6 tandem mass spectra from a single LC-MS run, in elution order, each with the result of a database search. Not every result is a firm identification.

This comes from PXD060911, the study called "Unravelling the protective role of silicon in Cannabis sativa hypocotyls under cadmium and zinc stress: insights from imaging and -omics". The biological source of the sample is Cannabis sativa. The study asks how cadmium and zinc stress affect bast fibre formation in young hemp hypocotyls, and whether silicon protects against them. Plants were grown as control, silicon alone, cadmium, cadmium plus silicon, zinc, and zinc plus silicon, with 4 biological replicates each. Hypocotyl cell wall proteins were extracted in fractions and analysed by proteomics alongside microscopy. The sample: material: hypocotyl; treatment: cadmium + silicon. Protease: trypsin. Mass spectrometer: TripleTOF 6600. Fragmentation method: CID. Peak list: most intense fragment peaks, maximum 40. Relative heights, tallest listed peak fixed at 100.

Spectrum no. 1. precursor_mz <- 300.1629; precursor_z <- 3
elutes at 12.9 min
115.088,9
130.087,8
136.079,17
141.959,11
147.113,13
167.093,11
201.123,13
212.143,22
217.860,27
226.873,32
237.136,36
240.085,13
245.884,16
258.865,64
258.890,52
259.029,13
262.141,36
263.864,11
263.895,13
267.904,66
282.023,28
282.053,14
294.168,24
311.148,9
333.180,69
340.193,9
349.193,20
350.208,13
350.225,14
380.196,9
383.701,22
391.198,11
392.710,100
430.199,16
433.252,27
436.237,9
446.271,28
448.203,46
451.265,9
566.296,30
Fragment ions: y1 at 147.113; y2 at 262.141; y3 at 333.180; y3++ at 167.093; y4 at 448.203; b2 at 237.136; b3 at 350.225; b4 at 451.265; b5 at 566.296; y1-NH3 at 130.087; y4-H2O at 430.199; y7-H2O++ at 391.198; b4-H2O at 433.252
Call: VHITDADK
Est. probability: 85%
Elemental formula: C38H63N11O14; Theoretical neutral mass: 897.4556 Da; Precursor mass error: +12.5 ppm; Share of listed intensity explained: 33%; Cleavages seen: 6 of 7

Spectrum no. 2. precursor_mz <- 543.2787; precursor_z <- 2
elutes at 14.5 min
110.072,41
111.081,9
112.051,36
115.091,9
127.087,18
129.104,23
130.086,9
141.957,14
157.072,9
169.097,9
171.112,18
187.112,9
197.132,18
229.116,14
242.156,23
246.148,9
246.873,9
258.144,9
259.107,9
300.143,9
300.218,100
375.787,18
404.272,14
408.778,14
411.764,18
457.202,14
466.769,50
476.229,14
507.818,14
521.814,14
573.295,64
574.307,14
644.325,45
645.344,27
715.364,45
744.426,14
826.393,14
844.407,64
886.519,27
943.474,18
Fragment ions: y4 at 476.229; y5 at 573.295; y6 at 644.325; y7 at 715.364; y8 at 844.407; y9 at 943.474; y1-H2O at 129.104; y1-NH3 at 130.086; y2-H2O at 258.144; y8-H2O at 826.393
Call: AAVEAAPAEEK
Est. probability: 98%
Elemental formula: C46H76N12O18; Theoretical neutral mass: 1084.5401 Da; Precursor mass error: +2.6 ppm; Share of listed intensity explained: 34%; Cleavages seen: 6 of 10

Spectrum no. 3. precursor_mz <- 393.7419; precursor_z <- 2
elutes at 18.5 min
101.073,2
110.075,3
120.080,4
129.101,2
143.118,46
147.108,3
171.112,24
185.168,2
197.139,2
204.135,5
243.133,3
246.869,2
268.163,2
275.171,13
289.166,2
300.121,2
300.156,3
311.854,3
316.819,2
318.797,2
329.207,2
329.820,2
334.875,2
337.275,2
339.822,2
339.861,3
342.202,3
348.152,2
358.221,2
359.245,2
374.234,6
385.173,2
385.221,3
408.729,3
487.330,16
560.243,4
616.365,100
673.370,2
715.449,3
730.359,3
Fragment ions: y2 at 204.135; y3 at 275.171; y4 at 374.234; y5 at 487.330; y6 at 616.365; y7++ at 358.221; b2 at 171.112; b3 at 300.156; y1-H2O at 129.101; a2 at 143.118; prec-NH3++ at 385.221; int EL at 243.133; int VEL at 342.202
Call: AVELVAGK
Est. probability: 95%
Elemental formula: C35H63N9O11; Theoretical neutral mass: 785.4647 Da; Precursor mass error: +5.8 ppm; Share of listed intensity explained: 80%; Cleavages seen: 6 of 7

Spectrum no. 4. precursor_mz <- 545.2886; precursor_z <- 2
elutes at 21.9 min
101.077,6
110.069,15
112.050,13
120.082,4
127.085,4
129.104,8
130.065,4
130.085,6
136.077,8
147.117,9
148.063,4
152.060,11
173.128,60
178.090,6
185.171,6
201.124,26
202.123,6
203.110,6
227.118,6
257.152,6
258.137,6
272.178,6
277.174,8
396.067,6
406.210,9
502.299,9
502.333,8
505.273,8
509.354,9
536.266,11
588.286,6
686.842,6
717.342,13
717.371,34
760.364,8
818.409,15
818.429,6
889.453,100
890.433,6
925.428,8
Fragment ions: y3 at 406.210; y4 at 505.273; y6 at 717.371; y7 at 818.409; y8 at 889.453; b2 at 201.124; y1-H2O at 129.104; y1-NH3 at 130.085; b9-H2O at 925.428; a2 at 173.128
Call: TVATPDVMQK
Est. probability: 90%
Elemental formula: C46H80N12O16S; Theoretical neutral mass: 1088.5536 Da; Precursor mass error: +8.3 ppm; Share of listed intensity explained: 56%; Cleavages seen: 5 of 9

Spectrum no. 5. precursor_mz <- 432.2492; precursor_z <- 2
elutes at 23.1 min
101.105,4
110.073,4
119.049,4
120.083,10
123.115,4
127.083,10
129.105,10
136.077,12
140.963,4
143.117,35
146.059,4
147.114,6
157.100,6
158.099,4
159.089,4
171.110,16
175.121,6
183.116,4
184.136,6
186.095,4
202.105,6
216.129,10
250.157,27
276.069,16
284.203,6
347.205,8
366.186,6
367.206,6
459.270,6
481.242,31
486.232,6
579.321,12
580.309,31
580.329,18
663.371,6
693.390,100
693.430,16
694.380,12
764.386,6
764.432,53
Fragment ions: y1 at 147.114; y4 at 481.242; y5 at 580.309; y6 at 693.390; y6++ at 347.205; y7 at 764.432; b2 at 171.110; a2 at 143.117; Imm-Y at 136.077
Call: VALVNYGK
Est. probability: 60%

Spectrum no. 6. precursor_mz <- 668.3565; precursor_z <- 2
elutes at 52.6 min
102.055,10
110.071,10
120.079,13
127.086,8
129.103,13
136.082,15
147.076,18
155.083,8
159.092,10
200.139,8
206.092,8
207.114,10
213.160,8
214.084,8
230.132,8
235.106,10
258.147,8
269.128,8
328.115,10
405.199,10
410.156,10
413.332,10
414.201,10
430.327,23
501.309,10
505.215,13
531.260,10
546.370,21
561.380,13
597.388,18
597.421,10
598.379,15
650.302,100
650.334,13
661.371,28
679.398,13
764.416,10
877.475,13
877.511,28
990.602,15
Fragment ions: y3 at 405.199; y6 at 764.416; y7 at 877.511; y8 at 990.602; y1-H2O at 129.103; y2-H2O at 258.147; b3-H2O at 214.084; a2 at 147.076; Imm-E at 102.055; Imm-F at 120.079
Call: SSGNILVIFEEK
Est. probability: 70%